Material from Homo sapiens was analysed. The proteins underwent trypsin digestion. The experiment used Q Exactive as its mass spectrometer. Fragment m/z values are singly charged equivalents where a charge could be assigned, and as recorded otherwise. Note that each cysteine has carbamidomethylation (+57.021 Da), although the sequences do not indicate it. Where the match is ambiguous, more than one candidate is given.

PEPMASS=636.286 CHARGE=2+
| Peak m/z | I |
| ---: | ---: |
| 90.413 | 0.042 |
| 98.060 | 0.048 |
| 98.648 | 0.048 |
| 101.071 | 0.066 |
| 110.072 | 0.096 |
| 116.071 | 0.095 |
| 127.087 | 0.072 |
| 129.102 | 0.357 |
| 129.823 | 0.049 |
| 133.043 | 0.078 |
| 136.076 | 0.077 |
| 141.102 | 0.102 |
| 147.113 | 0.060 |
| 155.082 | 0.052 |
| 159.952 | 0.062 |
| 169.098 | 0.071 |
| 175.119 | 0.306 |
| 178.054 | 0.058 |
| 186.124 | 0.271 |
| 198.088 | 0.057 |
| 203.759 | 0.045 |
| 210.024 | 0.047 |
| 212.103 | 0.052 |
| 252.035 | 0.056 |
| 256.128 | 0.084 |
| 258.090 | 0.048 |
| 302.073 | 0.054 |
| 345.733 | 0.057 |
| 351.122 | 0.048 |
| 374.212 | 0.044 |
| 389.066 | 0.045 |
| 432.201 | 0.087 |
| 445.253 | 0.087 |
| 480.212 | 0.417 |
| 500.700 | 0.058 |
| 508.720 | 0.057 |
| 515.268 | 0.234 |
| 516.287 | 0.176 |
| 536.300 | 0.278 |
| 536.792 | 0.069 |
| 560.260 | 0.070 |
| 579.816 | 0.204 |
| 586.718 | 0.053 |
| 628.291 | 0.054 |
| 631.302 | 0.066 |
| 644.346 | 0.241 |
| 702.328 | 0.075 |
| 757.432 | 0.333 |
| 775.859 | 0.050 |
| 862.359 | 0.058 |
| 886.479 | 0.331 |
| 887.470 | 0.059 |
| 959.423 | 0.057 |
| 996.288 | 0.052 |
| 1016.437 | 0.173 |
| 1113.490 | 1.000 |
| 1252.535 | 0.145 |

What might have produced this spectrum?
#1 SAPGPCAAQPCR [99%]

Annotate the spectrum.
175.119 = y1 | 432.201 = y3 | 560.260 = y4 | 631.302 = y5 | 702.328 = y6 | 862.359 = y7 | 959.423 = y8 | 480.212 = y8 2+ | 1016.437 = y9 | 508.720 = y9 2+ | 1113.490 = y10 | 256.128 = b3 | 101.071 = immonium Q | 133.043 = immonium C(cam)

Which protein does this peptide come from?
Delta and Notch-like epidermal growth factor-related receptor (DNER, Q8NFT8), residues 43 to 54.